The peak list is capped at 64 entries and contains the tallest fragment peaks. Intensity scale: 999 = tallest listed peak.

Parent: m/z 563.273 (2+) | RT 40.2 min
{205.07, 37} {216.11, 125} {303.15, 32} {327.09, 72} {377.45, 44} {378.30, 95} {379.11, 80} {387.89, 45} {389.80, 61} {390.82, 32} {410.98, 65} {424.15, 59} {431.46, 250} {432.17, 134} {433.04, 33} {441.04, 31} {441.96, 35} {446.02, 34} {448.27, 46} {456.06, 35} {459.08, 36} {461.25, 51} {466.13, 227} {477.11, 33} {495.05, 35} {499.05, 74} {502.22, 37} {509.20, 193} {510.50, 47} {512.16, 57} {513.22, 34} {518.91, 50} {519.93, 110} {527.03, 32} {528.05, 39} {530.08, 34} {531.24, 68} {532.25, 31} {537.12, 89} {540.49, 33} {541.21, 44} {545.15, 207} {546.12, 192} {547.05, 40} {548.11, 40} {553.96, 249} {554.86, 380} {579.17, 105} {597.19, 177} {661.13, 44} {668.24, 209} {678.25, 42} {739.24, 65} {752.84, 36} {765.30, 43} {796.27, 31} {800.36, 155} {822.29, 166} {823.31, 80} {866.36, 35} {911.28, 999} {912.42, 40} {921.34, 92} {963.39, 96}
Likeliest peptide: GM(ox)VGSVLM(diox)QR (strong, 90%)
Modifications: oxidation on M2 and dioxidation on M8
Elemental formula: C44H80N14O16S2
Monoisotopic mass: 1124.5318 Da
Bonds covered: 7 of 9
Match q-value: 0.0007
Organism: Escherichia coli
Fragment ions: y2 303.15, y3 466.13, y4 579.17, y5 678.25, y6 765.30, y7 822.29, y8 921.34, b2 205.07, b8 823.31, prec-18^2 553.96

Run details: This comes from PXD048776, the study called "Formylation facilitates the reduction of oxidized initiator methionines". organism=Escherichia coli. The study asks how formylation or acetylation of initiator methionines affects their oxidation and their enzymatic reduction by methionine sulfoxide reductases. These two runs appear to be in vitro assays of a formylated MobB N-terminal substrate reduced by MsrA or by MsrB. Recorded for this sample: method: C18 nanoLC, Orbitrap Fusion Lumos, positive mode, DDA CID. The protease here was trypsin. Tandem mass spectra were obtained by CID. Expect fragment mass errors of up to 0.5 m/z.